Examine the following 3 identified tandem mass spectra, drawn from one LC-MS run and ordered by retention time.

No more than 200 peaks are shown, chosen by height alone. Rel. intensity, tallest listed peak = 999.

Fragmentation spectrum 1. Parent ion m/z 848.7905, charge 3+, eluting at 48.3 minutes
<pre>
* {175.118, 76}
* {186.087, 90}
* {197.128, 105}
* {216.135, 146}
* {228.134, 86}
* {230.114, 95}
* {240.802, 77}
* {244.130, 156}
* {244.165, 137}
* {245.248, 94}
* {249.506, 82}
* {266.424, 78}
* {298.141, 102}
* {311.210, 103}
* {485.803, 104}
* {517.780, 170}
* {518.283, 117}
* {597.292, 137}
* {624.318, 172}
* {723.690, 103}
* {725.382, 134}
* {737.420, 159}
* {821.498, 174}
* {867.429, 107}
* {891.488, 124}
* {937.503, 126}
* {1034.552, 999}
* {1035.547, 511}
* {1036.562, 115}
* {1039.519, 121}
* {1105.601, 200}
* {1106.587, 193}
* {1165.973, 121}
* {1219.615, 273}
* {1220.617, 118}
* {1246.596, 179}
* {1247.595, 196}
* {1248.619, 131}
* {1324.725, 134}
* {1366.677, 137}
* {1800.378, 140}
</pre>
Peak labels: 737.42 y6 | 937.50 y8 | 1034.55 y9 | 517.78 y9^2+ | 1105.60 y10 | 1219.62 y11 | 244.13 b3 | 821.50 b9 | 1324.73 b13 | 216.14 a3 | 186.09 NA internal | 298.14 PAE internal | 597.29 PAELAD internal | 518.28 y9^2+ isotope | 1035.55 y9 isotope | 1220.62 y11 isotope
Call: AATPPLKAALENFNAPAELADKYK selected as M+1
Est. probability: 90%
Close rivals: none found

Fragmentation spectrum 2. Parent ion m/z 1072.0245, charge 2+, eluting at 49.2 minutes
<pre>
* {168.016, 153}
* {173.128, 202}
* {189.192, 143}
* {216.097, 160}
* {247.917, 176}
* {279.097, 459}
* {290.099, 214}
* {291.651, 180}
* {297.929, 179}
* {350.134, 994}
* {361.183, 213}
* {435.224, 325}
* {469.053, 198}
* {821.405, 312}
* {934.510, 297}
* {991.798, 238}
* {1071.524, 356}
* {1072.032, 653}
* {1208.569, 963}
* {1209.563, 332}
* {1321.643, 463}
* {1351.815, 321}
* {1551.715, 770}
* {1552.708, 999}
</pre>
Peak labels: 361.18 y3 | 1208.57 y11 | 1321.64 y12 | 1551.72 y14 | 279.10 b2 | 350.13 b3 | 821.41 b7 | 1071.52 p^2+ | 1072.03 p^2+ isotope | 1209.56 y11 isotope | 1552.71 y14 isotope
Call: YDAIKTEIGNDFEALTEGR selected as M+1
Est. probability: 90%
Close rivals: none found

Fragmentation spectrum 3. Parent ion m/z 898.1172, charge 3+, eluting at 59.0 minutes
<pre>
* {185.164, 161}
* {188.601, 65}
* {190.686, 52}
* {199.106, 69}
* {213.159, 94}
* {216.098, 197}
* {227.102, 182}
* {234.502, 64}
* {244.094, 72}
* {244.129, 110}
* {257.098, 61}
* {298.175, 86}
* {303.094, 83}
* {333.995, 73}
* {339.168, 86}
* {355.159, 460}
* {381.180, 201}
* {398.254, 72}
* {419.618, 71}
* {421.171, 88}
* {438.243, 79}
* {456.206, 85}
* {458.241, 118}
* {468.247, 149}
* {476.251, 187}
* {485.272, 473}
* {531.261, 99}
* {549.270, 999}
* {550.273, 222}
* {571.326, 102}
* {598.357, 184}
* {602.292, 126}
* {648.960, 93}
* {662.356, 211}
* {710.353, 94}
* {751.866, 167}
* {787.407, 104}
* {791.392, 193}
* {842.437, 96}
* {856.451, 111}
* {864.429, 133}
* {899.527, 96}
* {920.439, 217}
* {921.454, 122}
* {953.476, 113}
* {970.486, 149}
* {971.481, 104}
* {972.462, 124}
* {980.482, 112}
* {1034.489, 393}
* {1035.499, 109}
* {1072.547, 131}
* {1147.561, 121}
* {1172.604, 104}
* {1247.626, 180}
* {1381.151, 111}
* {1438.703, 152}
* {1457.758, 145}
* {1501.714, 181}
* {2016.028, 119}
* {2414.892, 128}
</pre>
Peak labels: 381.18 y3 | 549.27 y5 | 662.36 y6 | 791.39 y7 | 920.44 y8 | 1034.49 y9 | 1147.56 y10 | 1501.71 y13 | 216.10 b3 | 476.25 b5 | 485.27 y5-CH4SO | 531.26 y5-H2O | 598.36 y6-CH4SO | 970.49 y9-CH4SO | 458.24 b5-H2O | 571.33 b6-H2O | 787.41 b8-NH3 | 1072.55 b10-NH3 | 1172.60 b11-H2O | 199.11 TP internal | 227.10 PE internal | 244.09 NE internal | 355.16 PEQ internal | 456.21 TPEQ internal | 468.25 PEQI internal | 550.27 y5 isotope | 971.48 y9-CH4SO isotope | 1035.50 y9 isotope
Call: GGTFLLNTVWTPEQINEELPASM(+15.99)K selected as M+1
Est. probability: 90%
Close rivals: none found

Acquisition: The study's record names Anaerostipes caccae and Pseudoramibacter alactolyticus. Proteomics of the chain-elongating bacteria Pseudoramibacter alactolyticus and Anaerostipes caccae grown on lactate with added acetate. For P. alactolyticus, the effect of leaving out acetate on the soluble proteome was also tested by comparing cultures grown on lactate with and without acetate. Experimental condition: material: cells; time: mid-exponential phase. Protease: trypsin. Fragmentation: HCD; instrument: Q Exactive.